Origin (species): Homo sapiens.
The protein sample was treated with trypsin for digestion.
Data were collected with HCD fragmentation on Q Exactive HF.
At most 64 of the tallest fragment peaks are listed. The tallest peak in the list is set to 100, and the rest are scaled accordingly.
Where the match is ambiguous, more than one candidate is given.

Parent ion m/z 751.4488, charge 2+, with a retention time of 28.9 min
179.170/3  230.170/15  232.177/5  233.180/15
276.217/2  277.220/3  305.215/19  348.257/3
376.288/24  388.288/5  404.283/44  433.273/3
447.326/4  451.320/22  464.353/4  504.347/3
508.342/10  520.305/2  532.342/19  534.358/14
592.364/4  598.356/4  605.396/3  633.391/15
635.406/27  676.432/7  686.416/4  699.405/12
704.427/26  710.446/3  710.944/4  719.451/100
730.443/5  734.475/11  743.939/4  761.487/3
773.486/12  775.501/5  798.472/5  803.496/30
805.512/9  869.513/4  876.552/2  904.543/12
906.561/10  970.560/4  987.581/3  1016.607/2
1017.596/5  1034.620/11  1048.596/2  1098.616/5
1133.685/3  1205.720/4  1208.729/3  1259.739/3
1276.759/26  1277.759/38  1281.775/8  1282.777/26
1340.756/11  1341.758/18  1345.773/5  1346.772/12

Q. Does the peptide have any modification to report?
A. Yes, the peptide carries a TMTpro tag on the N-terminus, oxidation on M7 and a TMTpro tag on K8.

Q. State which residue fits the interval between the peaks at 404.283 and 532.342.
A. The gap equals 128.059 and corresponds to glutamine (Q), which has a residue mass of 128.059.

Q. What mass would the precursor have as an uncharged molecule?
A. Neutral mass = 2 × (m/z − 1.00728) = 1500.883 Da.

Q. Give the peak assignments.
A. y(1) (451.32), y(2) (598.36), y(3) (699.41), y(4) (798.47), y(5) (869.51), y(6) (970.56), y(7) (1098.62), b(1) (404.28), b(2) (532.34), b(3) (633.39), b(4) (704.43), b(5) (803.50), b(6) (904.54), y(2)-CH4SO (534.36), y(3)-CH4SO (635.41), y(4)-CH4SO (734.48), y(5)-CH4SO (805.51), y(6)-CH4SO (906.56), y(7)-CH4SO (1034.62), b(4)-H2O (686.42), b(7)-CH4SO (987.58), a(1) (376.29), a(2) (504.35), a(3) (605.40), a(4) (676.43), a(5) (775.50), a(6) (876.55), precursor-CH4SO++ (719.45), tag ion (305.22)

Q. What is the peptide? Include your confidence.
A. (tmtpro)-VQTAVTM(ox)K(tmtpro) - 0.99

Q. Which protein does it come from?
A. Charged multivesicular body protein 1a (CHMP1A, Q9HD42), residues 76 to 83.

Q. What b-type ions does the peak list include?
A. b1, b2, b3, b4, b5 and b6.

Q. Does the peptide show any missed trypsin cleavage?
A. Missed cleavages: none.